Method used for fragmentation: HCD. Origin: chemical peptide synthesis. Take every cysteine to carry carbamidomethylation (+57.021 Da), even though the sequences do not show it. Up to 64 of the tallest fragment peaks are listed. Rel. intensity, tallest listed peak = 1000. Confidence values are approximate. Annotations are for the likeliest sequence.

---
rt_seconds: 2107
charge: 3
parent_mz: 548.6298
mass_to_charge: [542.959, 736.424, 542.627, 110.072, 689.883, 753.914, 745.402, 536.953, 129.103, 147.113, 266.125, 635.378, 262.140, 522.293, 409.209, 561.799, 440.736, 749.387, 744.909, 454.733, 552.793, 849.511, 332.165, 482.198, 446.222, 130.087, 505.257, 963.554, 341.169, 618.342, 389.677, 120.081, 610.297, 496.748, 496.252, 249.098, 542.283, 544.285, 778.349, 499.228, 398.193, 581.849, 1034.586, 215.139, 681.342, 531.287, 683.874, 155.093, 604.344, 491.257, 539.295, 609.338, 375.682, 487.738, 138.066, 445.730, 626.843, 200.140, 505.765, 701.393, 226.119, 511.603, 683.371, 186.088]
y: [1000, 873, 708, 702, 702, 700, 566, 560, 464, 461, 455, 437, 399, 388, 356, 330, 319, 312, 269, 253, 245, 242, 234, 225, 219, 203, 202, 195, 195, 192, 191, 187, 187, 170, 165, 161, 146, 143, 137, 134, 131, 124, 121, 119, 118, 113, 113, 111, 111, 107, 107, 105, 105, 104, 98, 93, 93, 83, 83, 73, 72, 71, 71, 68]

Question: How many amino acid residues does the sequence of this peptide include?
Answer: The peptide has 14 residues.

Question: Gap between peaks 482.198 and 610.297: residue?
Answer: The gap equals 128.099 and corresponds to lysine (K), which has a residue mass of 128.095.

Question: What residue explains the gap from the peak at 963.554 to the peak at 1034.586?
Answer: The spacing of 71.032 matches alanine (A), whose residue mass is 71.037.

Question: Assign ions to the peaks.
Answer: 110.072 imm H, 120.081 imm F, 129.103 y1-H2O, 130.087 y1-NH3, 147.113 y1, 186.088 internal AN, 200.140 internal KA, 215.139 internal LT, 249.098 b2-NH3, 262.140 y2, 266.125 b2, 332.165 b6-H2O(2+), 341.169 b6(2+), 389.677 b7-NH3(2+), 398.193 b7(2+), 409.209 y3, 445.730 b8-H2O(2+), 446.222 b8-NH3(2+), 454.733 b8(2+), 482.198 b4, 496.252 b9-H2O(2+), 496.748 b9-NH3(2+), 505.257 b9(2+), 522.293 y4, 542.627 precursor-H2O(3+), 542.959 precursor-NH3(3+), 552.793 b10-H2O(2+), 561.799 b10(2+), 581.849 y10(2+), 609.338 b11-H2O(2+), 610.297 b5, 618.342 b11(2+), 635.378 y5, 689.883 y12(2+), 736.424 y6, 744.909 y13-H2O(2+), 745.402 y13-NH3(2+), 749.387 b13(2+), 753.914 y13(2+), 778.349 b7-NH3, 849.511 y7, 963.554 y8, 1034.586 y9

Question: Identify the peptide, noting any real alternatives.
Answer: {"HQSEKANLTILFDK": 0.99}